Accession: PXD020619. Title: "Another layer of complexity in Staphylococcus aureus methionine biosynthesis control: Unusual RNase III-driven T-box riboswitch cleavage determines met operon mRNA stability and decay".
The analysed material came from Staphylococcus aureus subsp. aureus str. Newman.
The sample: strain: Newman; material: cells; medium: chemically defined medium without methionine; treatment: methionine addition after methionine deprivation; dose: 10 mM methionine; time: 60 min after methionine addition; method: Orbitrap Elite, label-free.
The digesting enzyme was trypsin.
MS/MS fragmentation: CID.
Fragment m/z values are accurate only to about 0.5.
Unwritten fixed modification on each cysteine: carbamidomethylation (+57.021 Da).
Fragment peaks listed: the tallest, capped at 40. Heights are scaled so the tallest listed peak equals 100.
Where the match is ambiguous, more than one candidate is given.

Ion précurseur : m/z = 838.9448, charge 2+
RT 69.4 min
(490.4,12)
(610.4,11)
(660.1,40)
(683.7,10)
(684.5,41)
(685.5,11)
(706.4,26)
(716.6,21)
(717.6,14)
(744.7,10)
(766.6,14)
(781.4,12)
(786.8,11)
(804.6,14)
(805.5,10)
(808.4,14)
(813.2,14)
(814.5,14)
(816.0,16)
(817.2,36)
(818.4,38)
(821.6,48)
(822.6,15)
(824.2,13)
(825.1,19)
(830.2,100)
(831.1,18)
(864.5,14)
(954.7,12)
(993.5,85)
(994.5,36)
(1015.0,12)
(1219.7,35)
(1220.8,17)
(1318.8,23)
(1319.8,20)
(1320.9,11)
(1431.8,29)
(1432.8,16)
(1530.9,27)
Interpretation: TSRGESVFEPEVLVK
Confidence: very high, 99%
Could also be: -
Theoretical neutral mass: 1675.8781 Da; Mass error: -1.8 ppm; Matched intensity: 56%; Observed mass: 1675.875 Da
Identified fragments: 684.5 y6; 864.5 b8; 993.5 b9; 1219.7 b11; 610.4 b11++; 1318.8 b12; 660.1 b12++; 1431.8 b13; 716.6 b13++; 1530.9 b14; 830.2 precursor-H2O++; 685.5 y6 M+1; 994.5 b9 M+1; 1220.8 b11 M+1; 1319.8 b12 M+1; 1432.8 b13 M+1